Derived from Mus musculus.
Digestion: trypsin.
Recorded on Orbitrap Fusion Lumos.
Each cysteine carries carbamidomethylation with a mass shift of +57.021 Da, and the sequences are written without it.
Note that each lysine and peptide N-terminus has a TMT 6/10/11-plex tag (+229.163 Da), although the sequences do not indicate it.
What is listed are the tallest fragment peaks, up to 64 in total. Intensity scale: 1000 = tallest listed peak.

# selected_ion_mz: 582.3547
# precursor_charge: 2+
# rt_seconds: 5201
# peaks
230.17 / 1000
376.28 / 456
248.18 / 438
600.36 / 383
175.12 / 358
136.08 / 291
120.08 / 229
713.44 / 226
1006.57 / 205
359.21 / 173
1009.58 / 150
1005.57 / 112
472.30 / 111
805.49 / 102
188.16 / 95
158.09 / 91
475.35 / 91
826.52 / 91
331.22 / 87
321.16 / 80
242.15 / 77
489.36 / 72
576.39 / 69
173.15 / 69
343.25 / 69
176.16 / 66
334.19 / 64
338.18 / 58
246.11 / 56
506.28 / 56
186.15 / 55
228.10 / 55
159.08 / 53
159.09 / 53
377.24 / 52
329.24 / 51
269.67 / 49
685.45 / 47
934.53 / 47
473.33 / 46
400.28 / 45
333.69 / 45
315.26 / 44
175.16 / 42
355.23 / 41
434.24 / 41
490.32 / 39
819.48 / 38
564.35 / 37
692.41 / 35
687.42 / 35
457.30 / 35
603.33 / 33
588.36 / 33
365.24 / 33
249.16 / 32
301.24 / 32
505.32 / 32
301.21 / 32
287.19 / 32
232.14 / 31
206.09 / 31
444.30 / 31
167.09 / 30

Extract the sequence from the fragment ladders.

A precursor at m/z 582.3547 with charge 2+ means a neutral mass of 1162.695 Da.

From a start of water plus a proton (19.018), the y ions read from the C-terminal end:
y1 175.12: +156.10 = R
y2 338.18: +163.06 = Y
y4 564.35: +226.17 = perhaps L/I + L/I
y5 692.41: +128.06 = Q
y6 805.49: +113.08 = L/I
Last y ion to MH+: 358.21 = E with the terminal +229.16

b series, read from the N-terminus, starting from a proton (1.007):
b1 359.21: +358.20 = E with the terminal +229.16
b2 472.30: +113.09 = L/I
b3 600.36: +128.06 = Q
b4 713.44: +113.08 = L/I
b5 826.52: +113.08 = L/I
Gap from the last b ion to MH+ - H2O: 319.17 = maybe R + Y; order not shown

Peptide matched to the spectrum: ELQILYR, computed mass 1162.691 Da. These steps cannot tell L from I.

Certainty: secure, 99%
Annotated peaks: {"Imm-Y": 136.08, "y1-NH3": 158.09, "y1": 175.12, "whole tag": 230.17, "y2-NH3": 321.16, "a1": 331.22, "y2": 338.18, "int. LQI": 355.23, "b1": 359.21, "y3-NH3": 434.24, "a2": 444.30, "b2": 472.30, "y4": 564.35, "b3": 600.36, "a4": 685.45, "y5": 692.41, "b4": 713.44, "y6": 805.49, "b5": 826.52}